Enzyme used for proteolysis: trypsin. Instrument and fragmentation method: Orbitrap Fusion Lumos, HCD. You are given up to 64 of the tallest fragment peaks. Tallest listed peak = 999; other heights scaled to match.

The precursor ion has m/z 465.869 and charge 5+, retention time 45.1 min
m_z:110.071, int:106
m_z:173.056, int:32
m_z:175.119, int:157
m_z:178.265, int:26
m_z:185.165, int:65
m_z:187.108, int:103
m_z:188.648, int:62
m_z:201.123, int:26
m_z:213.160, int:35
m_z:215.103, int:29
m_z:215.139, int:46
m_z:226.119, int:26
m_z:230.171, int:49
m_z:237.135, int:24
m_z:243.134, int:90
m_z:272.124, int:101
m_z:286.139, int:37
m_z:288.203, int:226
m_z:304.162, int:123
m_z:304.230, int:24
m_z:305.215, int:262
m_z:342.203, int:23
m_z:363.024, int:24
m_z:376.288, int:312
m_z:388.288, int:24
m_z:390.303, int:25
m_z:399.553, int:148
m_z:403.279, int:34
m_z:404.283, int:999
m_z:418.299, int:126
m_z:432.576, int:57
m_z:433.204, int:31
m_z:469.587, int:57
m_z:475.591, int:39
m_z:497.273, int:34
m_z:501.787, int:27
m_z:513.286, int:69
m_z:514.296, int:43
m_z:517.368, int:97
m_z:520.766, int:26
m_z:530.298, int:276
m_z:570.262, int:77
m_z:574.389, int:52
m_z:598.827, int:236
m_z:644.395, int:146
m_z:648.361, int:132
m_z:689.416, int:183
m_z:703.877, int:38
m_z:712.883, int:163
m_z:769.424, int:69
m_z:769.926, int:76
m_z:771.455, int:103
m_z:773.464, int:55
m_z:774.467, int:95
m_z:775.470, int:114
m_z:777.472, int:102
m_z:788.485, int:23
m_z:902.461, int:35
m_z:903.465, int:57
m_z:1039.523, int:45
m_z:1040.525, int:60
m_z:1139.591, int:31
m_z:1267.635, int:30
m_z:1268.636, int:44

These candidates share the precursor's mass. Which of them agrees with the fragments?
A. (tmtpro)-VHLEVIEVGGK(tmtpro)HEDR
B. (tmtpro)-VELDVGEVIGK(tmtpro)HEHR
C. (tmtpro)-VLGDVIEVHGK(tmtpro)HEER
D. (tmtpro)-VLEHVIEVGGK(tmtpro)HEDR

Which one? C, (tmtpro)-VLGDVIEVHGK(tmtpro)HEER. Number of matched b and y ions: 2 for A, 2 for B, 19 for C and 3 for D.

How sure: very strong
Annotated peaks:
imm H 110.071
internal GD 173.056
y1+ 175.119
internal VI-CO 185.165
internal DV-CO 187.108
internal VI 213.160
internal DV 215.103
internal IE-CO 215.139
internal VH 237.135
internal IE 243.134
internal GDV 272.124
internal LGD 286.139
y2+ 304.162
whole tag 305.215
internal VIE 342.203
a1+ 376.288
y7+++ 399.553
b1+ 404.283
y8+++ 432.576
y3+ 433.204
y9+++ 475.591
y5++ 501.787
y10+++ 513.286
b2+ 517.368
y6++ 530.298
y4+ 570.262
b3+ 574.389
y7++ 598.827
y8++ 648.361
b4+ 689.416
y9-H2O++ 703.877
y9++ 712.883
y10++ 769.424
y10++ isotope 769.926
b5+ 788.485